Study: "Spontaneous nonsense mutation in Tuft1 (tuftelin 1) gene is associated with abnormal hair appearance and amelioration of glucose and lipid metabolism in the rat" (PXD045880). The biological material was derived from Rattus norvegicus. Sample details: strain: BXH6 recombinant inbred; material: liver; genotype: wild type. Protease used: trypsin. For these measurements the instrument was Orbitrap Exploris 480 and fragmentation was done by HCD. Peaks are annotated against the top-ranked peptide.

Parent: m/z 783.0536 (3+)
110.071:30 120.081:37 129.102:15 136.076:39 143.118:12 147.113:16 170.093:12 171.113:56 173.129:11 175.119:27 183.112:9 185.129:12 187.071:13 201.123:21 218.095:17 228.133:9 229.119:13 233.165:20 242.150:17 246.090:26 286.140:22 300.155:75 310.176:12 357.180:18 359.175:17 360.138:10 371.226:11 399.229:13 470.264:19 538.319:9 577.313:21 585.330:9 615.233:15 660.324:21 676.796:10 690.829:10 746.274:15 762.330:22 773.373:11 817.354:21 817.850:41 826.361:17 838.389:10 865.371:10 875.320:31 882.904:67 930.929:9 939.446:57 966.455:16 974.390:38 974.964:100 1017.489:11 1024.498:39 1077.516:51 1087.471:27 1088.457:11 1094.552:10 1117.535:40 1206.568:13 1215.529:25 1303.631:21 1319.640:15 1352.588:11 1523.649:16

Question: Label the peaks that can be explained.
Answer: 110.071 [immonium H], 136.076 [immonium Y], 143.118 [a2], 171.113 [b2], 175.119 [y1], 185.129 [int AL], 187.071 [int GE], 201.123 [int EV-CO], 229.119 [int EV], 242.150 [int LQ], 286.140 [int GEV], 300.155 [b3], 357.180 [int GEVA], 371.226 [a4], 399.229 [b4], 470.264 [b5], 615.233 [y4], 676.796 [y10(2+)], 746.274 [y5], 762.330 [y12(2+)], 817.354 [y13-H2O(2+)], 817.850 [y13-NH3(2+)], 826.361 [y13(2+)], 875.320 [y6], 882.904 [y14(2+)], 930.929 [y15-NH3(2+)], 939.446 [y15(2+)], 966.455 [y16-NH3(2+)], 974.390 [y7], 974.964 [y16(2+)], 1024.498 [y17(2+)], 1087.471 [y8], 1117.535 [y19(2+)], 1215.529 [y9], 1352.588 [y10], 1523.649 [y12]

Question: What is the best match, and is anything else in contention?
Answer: LGEVALLQGNHQIVEMC(mmts)YQR
Assignment confidence: 0.99

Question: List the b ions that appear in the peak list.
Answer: b2, b3, b4 and b5.

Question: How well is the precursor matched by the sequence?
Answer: Error +4.6 ppm vs. calculated m/z 783.0500.

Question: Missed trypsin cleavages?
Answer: Missed sites: 0.